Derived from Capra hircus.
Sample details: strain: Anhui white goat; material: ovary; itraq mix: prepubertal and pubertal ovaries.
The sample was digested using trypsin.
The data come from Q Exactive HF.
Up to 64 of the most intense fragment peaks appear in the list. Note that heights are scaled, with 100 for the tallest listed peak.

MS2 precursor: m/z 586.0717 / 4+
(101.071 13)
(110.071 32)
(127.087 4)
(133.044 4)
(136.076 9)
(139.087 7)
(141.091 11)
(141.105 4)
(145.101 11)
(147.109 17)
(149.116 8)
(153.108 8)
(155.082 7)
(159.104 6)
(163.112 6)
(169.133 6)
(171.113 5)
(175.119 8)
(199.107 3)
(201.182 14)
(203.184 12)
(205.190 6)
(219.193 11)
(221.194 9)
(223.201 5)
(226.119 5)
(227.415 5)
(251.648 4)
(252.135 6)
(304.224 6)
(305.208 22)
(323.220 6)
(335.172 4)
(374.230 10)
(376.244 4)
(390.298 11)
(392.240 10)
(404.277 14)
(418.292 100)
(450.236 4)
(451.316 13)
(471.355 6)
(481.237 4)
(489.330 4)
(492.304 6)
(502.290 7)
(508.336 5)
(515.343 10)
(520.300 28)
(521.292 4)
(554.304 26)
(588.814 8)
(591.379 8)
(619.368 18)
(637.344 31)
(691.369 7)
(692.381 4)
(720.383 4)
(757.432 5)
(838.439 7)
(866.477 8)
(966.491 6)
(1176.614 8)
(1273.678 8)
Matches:
#1 [iTRAQ8plex]-SQVPPGPTPPLQFHPQGPR, probability 99%
Modifications: an iTRAQ 8-plex tag on the N-terminus | Molecular formula: C100[13C]7H165N30[15N]O28 | Calculated monoisotopic mass: 2340.2646 Da | Precursor neutral mass: 2340.258 Da
What each peak is: 110.071 (immonium H) | 637.344 (y11^2) | 520.300 (b2) | 554.304 (y5) | 619.368 (b3) | 101.071 (immonium Q) | 392.240 (b1) | 175.119 (y1) | 588.814 (y10^2) | 591.379 (a3) | 1273.678 (y11) | 1176.614 (y10) | 691.369 (y6) | 502.290 (b2-H2O) | 838.439 (y7) | 966.491 (y8) | 252.135 (internal PPG) | 492.304 (a2) | 720.383 (internal PPLQFH) | 450.236 (internal PPGPT)